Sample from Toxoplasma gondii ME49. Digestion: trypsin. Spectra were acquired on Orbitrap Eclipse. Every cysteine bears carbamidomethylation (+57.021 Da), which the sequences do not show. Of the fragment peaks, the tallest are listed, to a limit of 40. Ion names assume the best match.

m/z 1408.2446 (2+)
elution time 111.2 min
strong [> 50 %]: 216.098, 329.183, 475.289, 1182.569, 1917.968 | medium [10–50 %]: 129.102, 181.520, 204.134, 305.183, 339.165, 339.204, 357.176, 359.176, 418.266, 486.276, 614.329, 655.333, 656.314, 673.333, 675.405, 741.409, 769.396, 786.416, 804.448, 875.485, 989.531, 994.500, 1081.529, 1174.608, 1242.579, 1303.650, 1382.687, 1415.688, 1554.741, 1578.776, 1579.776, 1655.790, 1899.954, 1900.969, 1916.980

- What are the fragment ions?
  204.134 y2+ +GK, 305.183 y3+ +T, 418.266 y4+ +L, 475.289 y5+ +G, 675.405 y7+ +SL, 804.448 y8+ +E, 875.485 y9+ +A, 989.531 y10+ +N, 1174.608 y12+ +GQ, 1303.650 y13+ +E, 1578.776 y15+ +FQ, 1916.980 y18+ +PLQ, 216.098 b2+ +TN, 329.183 b3+ +L, 673.333 b7+, 786.416 b8+ +I, 129.102 y1-H2O+, 1899.954 y18-NH3+, 656.314 b7-NH3+, 769.396 b8-NH3+, 339.204 PLQ internal, 359.176 GMGI internal, 486.276 PLQF internal, 614.329 PLQFQ internal, 1579.776 y15+ M+1, 1900.969 y18-NH3+ M+1, 1917.968 y18+ M+1

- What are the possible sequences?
  TNLVGMGILPLQFQEGQNAESLGLTGK
Estimated probability: 99%
Other possibilities: none found

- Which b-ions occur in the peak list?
  b2, b3, b7 and b8.